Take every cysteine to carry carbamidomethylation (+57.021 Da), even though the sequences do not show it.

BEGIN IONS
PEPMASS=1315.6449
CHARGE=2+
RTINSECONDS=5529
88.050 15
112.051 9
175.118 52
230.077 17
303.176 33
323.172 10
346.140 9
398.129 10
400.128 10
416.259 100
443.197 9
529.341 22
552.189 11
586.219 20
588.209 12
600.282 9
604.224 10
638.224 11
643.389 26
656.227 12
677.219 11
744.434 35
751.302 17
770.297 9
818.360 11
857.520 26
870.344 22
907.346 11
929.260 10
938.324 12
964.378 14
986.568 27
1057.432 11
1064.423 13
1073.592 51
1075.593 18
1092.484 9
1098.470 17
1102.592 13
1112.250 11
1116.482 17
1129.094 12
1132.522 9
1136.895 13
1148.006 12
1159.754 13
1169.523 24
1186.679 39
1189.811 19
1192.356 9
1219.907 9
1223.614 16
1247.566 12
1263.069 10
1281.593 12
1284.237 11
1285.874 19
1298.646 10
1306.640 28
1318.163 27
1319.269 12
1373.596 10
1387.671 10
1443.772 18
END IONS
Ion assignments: y1 at 175.118, y2 at 303.176, y3 at 416.259, y4 at 529.341, y5 at 643.389, y6 at 744.434, y7 at 857.520, y8 at 986.568, y9 at 1073.592, y10 at 1186.679, y13 at 1443.772, b6 at 586.219, b11 at 1116.482, b14 at 1373.596, b4-NH3 at 398.129, b7-NH3 at 656.227, b9-NH3 at 870.344, b11-H2O at 1098.470, b12-H2O at 1169.523, p-H2O²⁺ at 1306.640, int. ND at 230.077
Top candidate: NANDGNSITQTAEGALSEITNILQR
Chance of being right: 99%
Modifications: none | Error: -7.3 ppm | Intensity explained: 54% | Cleavages seen: 14 of 24 | Source protein: Flagellin (HU747_17445, A0ABR6VA29) | Location: 67-91 | Species: Pseudomonas taiwanensis

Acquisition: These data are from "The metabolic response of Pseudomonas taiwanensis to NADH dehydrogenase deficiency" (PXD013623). The material is from Pseudomonas taiwanensis. The digestion used trypsin. The instrument in this experiment was 6550 iFunnel Q-TOF LC/MS.